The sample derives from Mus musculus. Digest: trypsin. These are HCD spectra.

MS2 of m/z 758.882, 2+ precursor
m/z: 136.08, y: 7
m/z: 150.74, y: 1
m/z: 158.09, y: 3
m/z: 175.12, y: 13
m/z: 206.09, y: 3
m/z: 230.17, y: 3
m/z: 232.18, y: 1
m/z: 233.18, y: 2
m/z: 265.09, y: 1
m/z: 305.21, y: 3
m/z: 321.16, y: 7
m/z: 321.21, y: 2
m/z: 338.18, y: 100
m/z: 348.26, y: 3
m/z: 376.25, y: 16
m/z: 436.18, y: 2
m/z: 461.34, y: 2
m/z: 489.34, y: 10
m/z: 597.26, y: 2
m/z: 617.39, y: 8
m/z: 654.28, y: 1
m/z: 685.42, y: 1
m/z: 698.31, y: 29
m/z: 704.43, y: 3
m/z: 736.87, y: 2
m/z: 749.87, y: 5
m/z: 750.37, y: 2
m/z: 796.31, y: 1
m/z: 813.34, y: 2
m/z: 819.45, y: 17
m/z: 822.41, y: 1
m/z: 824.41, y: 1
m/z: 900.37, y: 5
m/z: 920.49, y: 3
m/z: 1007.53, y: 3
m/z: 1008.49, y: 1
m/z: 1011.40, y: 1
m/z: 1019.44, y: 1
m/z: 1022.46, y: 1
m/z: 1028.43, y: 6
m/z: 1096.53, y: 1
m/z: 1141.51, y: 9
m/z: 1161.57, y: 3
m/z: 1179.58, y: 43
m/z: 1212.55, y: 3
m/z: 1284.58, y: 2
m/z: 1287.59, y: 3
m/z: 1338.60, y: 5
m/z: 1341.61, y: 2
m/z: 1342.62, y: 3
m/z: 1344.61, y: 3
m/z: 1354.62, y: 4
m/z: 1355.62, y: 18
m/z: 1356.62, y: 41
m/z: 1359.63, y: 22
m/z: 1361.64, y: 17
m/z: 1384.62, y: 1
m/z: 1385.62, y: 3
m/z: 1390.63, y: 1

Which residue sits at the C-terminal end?
R = arginine.

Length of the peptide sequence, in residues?
Residue count: 11.

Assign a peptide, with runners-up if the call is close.
(+304.21)-AIQSDTSGDYR
Chance of being right: 0.99

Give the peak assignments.
y2 at 338.18 | b9 at 1179.58 | y6 at 698.31 | b5 at 819.45 | b1 at 376.25 | y1 at 175.12 | b2 at 489.34 | y10 at 1141.51 | b3 at 617.39 | immonium Y at 136.08 | y2-NH3 at 321.16 | y9 at 1028.43 | precursor-H2O^2 at 749.87 | y8 at 900.37 | y1-NH3 at 158.09 | intact tag at 305.21 | b6 at 920.49 | a1 at 348.26 | b7 at 1007.53 | b9-H2O at 1161.57 | b4 at 704.43 | precursor-NH3^2 at 750.37 | y7 at 813.34 | y5 at 597.26 | a2 at 461.34 | y3-NH3 at 436.18 | y9-NH3 at 1011.40 | y7-NH3 at 796.31